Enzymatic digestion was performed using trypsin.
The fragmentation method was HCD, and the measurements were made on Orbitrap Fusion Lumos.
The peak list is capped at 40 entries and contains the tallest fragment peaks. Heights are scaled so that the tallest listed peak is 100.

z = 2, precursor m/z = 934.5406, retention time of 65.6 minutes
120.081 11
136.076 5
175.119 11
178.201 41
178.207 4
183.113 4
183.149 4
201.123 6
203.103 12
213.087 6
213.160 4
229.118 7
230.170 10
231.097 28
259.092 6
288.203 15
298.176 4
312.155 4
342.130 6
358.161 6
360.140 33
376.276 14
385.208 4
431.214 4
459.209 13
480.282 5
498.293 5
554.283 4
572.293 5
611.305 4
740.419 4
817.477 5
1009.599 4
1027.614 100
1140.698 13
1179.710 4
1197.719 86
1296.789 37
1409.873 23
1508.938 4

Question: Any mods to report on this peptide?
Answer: Negative.

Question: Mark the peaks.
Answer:
* 175.119 = y(1)
* 183.113 = int LS-H2O
* 201.123 = int LS
* 203.103 = a(2)
* 213.087 = b(2)-H2O
* 213.160 = int VL
* 229.118 = int EV
* 231.097 = b(2)
* 259.092 = int EE
* 288.203 = y(2)
* 298.176 = int PLS
* 342.130 = b(3)-H2O
* 358.161 = int EEV
* 360.140 = b(3)
* 385.208 = int PLSS
* 431.214 = a(4)
* 459.209 = b(4)
* 498.293 = int PLSSI
* 554.283 = b(5)-H2O
* 572.293 = b(5)
* 817.477 = y(7)
* 1009.599 = y(9)-H2O
* 1027.614 = y(9)
* 1140.698 = y(10)
* 1179.710 = y(11)-H2O
* 1197.719 = y(11)
* 1296.789 = y(12)
* 1409.873 = y(13)
* 1508.938 = y(14)

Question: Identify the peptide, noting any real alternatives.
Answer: TEEVLVGLPLSSIIEIR (high, 99%)

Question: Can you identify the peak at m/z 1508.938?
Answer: m/z 1508.938, ion y(14), the last 14 residues (VLVGLPLSSIIEIR), charge 1+.